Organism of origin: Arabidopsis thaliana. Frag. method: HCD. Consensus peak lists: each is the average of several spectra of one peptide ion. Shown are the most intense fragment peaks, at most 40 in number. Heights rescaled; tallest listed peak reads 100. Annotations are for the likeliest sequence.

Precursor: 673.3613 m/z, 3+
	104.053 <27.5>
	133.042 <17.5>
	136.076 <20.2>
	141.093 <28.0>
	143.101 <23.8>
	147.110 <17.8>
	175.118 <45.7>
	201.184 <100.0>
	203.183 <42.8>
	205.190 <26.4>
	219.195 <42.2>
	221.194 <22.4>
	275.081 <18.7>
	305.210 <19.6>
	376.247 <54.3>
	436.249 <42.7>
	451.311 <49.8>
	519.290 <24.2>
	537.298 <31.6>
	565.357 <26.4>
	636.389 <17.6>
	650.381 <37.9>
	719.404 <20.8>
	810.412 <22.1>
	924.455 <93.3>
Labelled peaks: 924.455 -> b5 | 451.311 -> y1 | 436.249 -> b1 | 650.381 -> b3 | 537.298 -> b2 | 104.053 -> Imm-M | 565.357 -> y3 | 519.290 -> b2-H2O | 810.412 -> b4 | 305.210 -> tag ion | 275.081 -> internal C(cam)N | 636.389 -> y4 | 133.042 -> Imm-C(cam)
What it could be: {"(itraq8)-MTLC(cam)NMVVEAGGK(itraq8)": "99%"}
Modified residues: an iTRAQ 8-plex tag on the N-terminus, carbamidomethylation on C4 and an iTRAQ 8-plex tag on K13
Molecular formula: C71[13C]14H148N22[15N]2O25S3
Monoisotopic mass: 2017.0620 Da
Share of listed intensity explained: 49%
Bond coverage: 8 of 12
Protein match: 3-isopropylmalate dehydratase large subunit, chloroplastic (IIL1, Q94AR8)
Position in protein: 288-300